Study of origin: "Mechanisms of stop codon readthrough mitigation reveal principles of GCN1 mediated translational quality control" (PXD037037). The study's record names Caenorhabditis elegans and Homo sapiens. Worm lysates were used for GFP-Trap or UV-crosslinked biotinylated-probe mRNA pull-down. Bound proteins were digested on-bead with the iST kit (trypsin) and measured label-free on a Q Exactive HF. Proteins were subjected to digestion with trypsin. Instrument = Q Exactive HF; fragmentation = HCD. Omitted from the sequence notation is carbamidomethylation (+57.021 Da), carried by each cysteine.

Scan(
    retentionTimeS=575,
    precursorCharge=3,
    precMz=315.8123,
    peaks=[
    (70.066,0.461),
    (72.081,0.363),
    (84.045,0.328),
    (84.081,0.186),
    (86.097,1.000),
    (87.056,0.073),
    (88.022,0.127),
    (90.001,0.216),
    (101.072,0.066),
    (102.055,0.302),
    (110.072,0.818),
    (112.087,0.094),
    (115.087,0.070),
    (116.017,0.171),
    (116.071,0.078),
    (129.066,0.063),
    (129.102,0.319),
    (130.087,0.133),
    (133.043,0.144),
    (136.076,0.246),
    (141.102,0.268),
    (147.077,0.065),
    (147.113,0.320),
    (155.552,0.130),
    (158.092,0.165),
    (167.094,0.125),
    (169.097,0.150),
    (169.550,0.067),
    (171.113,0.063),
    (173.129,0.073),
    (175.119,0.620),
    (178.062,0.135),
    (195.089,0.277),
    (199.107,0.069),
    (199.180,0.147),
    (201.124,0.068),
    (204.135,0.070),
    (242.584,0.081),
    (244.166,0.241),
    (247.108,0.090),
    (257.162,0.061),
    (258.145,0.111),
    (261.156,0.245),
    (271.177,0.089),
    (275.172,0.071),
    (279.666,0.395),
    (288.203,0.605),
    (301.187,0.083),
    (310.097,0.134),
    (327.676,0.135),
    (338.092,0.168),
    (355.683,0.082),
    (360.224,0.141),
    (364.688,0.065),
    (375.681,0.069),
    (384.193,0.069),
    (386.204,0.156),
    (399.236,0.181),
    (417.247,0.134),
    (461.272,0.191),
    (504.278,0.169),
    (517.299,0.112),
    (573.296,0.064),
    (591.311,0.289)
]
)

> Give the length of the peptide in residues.
The peptide has 8 residues.

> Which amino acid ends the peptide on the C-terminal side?
R (arginine).

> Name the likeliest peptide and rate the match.
1. CGHSSELR - confident, 99%

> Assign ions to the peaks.
175.119 -> y1+ | 288.203 -> y2+ | 417.247 -> y3+ | 504.278 -> y4+ | 591.311 -> y5+ | 364.688 -> y6++ | 178.062 -> b3++ | 158.092 -> y1-NH3+ | 271.177 -> y2-NH3+ | 399.236 -> y3-H2O+ | 573.296 -> y5-H2O+ | 355.683 -> y6-H2O++ | 384.193 -> y7-H2O++ | 133.043 -> a1+ | 84.045 -> immonium E-H2O | 86.097 -> immonium L/I | 102.055 -> immonium E | 110.072 -> immonium H | 112.087 -> immonium R-NH3

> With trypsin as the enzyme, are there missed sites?
Missed sites: 0.

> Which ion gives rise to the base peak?
The signal at m/z 86.097 corresponds to immonium L/I, namely the immonium ion of leucine or isoleucine.

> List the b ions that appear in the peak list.
b3.

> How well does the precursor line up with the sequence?
Theoretical m/z 315.8117; mass error +1.7 ppm.